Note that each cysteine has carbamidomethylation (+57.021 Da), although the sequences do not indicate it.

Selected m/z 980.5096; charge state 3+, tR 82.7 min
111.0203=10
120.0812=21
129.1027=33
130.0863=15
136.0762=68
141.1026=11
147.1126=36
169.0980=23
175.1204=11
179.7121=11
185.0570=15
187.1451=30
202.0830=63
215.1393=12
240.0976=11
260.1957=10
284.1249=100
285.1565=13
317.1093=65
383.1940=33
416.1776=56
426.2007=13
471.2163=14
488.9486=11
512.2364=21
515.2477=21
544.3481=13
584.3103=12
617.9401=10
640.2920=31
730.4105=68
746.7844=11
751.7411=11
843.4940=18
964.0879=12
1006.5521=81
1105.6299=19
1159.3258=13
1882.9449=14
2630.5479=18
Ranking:
  NSDVVFTIVGYPADVEQVYLGENGLIK: 90%
PTMs: none
Formula: C134H207N31O43
Theoretical neutral mass: 2938.4964 Da
Bond coverage: 12 of 26
Protein match: NAD(P)-dependent oxidoreductase (ykwC, A0A0B7GUF0)
Location: 61-87
Neutral mass: 2938.507 Da
Stretches of unproven order: N1-S2, F6-Q17, G21-E22, N23-G24
Labelled peaks: y1 147.1126; y2 260.1957; y3^2 187.1451; y5 544.3481; y7 730.4105; y8 843.4940; y9 1006.5521; y10 1105.6299; b2 202.0830; b3 317.1093; b4 416.1776; b5 515.2477; y1-H2O 129.1027; y1-NH3 130.0863; b2-NH3 185.0570; internal PA-CO 141.1026; internal PA 169.0980; internal TI 215.1393; internal PAD 284.1249; internal NGL 285.1565; internal PADV 383.1940; internal PADVE 512.2364; internal PADVEQ 640.2920; immonium F 120.0812; immonium Y 136.0762

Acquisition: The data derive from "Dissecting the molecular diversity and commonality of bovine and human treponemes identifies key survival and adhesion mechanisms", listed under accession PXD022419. Recorded for this sample: material: cell pellet. Peptides were produced with trypsin as the protease. MS instrument: Q Exactive.